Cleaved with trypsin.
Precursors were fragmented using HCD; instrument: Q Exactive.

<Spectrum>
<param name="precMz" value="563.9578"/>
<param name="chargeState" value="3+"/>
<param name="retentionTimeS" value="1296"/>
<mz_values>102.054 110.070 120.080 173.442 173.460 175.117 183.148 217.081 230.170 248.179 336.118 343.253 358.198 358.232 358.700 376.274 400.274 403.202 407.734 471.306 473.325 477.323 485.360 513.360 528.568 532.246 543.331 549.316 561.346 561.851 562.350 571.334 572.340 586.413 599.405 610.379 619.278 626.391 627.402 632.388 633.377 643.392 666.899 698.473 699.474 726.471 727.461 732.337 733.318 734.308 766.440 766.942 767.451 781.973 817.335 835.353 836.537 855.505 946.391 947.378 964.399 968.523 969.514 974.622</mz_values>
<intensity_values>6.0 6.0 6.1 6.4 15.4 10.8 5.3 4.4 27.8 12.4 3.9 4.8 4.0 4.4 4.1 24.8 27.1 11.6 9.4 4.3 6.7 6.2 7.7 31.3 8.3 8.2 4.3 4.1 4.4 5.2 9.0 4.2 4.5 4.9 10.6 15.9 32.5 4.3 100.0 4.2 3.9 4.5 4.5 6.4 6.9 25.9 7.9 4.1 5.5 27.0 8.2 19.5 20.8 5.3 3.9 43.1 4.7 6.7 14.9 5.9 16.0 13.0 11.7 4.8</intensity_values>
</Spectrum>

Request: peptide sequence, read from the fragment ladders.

The neutral mass of the precursor (m/z 563.9578, 3+) is 1688.852 Da.

y series | from C-terminus | start H2O + H+ (19.018):
y1 175.117: +156.099 = R
y3 403.202: +228.085 = possibly M + P, or N + N (order not shown)
y4 532.246: +129.044 = E
y5 619.278: +87.032 = S
y6 734.308: +115.030 = D
y7 835.353: +101.045 = T
y8 964.399: +129.046 = E
From: last y ion; to: whole peptide (MH+); difference: 725.46 = unidentified residues

Beginning at a proton (1.007), read the b ions from the N-terminus:
b1 343.253: +342.246 = L/I with the terminal +229.16
b2 400.274: +57.021 = G
b3 513.360: +113.086 = L/I
b4 627.402: +114.042 = N
b5 726.471: +99.069 = V
b6 855.505: +129.034 = E

So far the sequence reads [TMT6plex]-LGLNVETDSE<228.085>R, with masses in place of the unread parts. L is written for L/I.

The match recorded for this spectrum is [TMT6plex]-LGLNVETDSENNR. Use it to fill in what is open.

NN weighs 228.086, for the gap of 228.085.
The peptide's calculated mass is 1688.853 Da.

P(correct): 0.99
Explained peaks:
  102.05 Imm-E
  175.12 y1+
  217.08 internal TD
  230.17 tag ion
  343.25 b1+
  400.27 b2+
  403.20 y3+
  485.36 a3+
  513.36 b3+
  532.25 y4+
  599.41 a4+
  610.38 b4-NH3+
  619.28 y5+
  627.40 b4+
  698.47 a5+
  726.47 b5+
  734.31 y6+
  817.34 y7-H2O+
  835.35 y7+
  855.51 b6+
  946.39 y8-H2O+
  947.38 y8-NH3+
  964.40 y8+